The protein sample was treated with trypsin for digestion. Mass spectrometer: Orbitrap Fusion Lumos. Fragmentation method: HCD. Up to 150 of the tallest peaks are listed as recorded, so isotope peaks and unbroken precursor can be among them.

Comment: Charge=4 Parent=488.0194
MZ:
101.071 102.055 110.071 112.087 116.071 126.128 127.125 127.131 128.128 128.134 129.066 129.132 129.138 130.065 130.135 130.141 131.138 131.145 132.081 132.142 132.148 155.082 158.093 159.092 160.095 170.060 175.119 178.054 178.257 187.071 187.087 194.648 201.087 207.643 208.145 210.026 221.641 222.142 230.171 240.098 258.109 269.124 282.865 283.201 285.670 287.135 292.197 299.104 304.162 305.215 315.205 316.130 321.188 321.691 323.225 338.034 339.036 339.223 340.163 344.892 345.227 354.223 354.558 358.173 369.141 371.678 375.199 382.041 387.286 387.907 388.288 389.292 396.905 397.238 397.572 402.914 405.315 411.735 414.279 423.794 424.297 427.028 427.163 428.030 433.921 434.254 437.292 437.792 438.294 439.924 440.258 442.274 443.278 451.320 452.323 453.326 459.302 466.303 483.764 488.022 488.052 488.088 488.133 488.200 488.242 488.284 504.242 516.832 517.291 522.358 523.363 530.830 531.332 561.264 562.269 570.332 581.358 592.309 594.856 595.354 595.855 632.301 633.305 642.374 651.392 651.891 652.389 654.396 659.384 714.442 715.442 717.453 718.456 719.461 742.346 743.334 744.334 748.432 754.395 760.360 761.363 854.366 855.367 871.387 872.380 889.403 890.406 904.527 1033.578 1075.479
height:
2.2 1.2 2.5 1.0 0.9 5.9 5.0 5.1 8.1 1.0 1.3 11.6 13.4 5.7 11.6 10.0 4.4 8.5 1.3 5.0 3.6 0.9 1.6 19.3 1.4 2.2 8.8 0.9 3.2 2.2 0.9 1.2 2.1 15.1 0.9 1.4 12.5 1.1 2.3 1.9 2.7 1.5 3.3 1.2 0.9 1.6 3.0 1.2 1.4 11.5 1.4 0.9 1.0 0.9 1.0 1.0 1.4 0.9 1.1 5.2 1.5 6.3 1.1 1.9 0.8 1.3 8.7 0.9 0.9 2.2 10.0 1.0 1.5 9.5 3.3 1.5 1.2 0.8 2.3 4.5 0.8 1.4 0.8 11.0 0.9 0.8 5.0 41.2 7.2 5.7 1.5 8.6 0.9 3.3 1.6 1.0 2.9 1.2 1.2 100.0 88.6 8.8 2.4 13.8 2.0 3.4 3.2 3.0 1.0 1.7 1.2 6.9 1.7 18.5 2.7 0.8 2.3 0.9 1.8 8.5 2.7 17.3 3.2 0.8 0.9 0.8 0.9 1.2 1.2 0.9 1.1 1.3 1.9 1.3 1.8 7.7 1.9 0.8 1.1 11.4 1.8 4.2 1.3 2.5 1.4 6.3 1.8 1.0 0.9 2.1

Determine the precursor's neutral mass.
Mass (neutral) 1948.048 Da, computed as (m/z − 1.00728) × 4.

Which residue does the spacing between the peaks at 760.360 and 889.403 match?
The spacing of 129.043 matches glutamate (E), whose residue mass is 129.043.

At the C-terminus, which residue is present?
Arginine, written R.

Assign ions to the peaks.
175.119 = y1; 304.162 = y2; 375.199 = y3; 504.242 = y4; 561.264 = y5; 632.301 = y6; 760.360 = y7; 889.403 = y8; 1075.479 = y9; 754.395 = y10^2; 442.274 = b1; 221.641 = b1^2; 437.792 = b2^2; 292.197 = b2^3; 530.830 = b3^2; 354.223 = b3^3; 595.354 = b4^2; 397.238 = b4^3; 659.384 = b5^2; 439.924 = b5^3; 158.093 = y1-17; 287.135 = y2-17; 358.173 = y3-17; 742.346 = y7-18; 743.334 = y7-17; 371.678 = y7-18^2; 871.387 = y8-18; 872.380 = y8-17; 414.279 = a1; 483.764 = precursor-17^4; 488.022 = precursor^4; 129.066 = int(AG); 187.071 = int(GE); 201.087 = int(EA); 240.098 = int(EQ-18); 258.109 = int(EQ); 316.130 = int(WE); 748.432 = int(K(tmtpro)WE); 101.071 = Q immonium; 102.055 = E immonium; 110.071 = H immonium; 112.087 = R-17 immonium; 159.092 = W immonium; 305.215 = intact tag; 126.128 = tag reporter; 127.125 = tag reporter; 127.131 = tag reporter; 128.128 = tag reporter; 128.134 = tag reporter; 129.132 = tag reporter; 129.138 = tag reporter; 130.135 = tag reporter; 130.141 = tag reporter; 131.138 = tag reporter; 131.145 = tag reporter; 132.142 = tag reporter; 132.148 = tag reporter; 160.095 = W immonium iso1; 222.142 = b1^2 iso1; 354.558 = b3^3 iso1; 397.572 = b4^3 iso1; 438.294 = b2^2 iso1; 440.258 = b5^3 iso1; 443.278 = b1 iso1; 531.332 = b3^2 iso1; 562.269 = y5 iso1; 595.855 = b4^2 iso1; 633.305 = y6 iso1; 744.334 = y7-17 iso1; 761.363 = y7 iso1; 890.406 = y8 iso1

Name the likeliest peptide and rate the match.
(tmtpro)-HK(tmtpro)WEQAGEAER
How sure: 99%
Other possibilities: none close

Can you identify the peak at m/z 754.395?
It is y10^2 at m/z 754.395: the last 10 residues (KWEQAGEAER), charge 2+.

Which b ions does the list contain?
b1, b2, b3, b4 and b5.

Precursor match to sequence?
+3.7 ppm, based on a calculated m/z of 488.0176.

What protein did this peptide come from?
H-2 class I histocompatibility antigen, K-B alpha chain (H2-K1, P01901), residues 166 to 176; it is shared, with other genes numbering 2.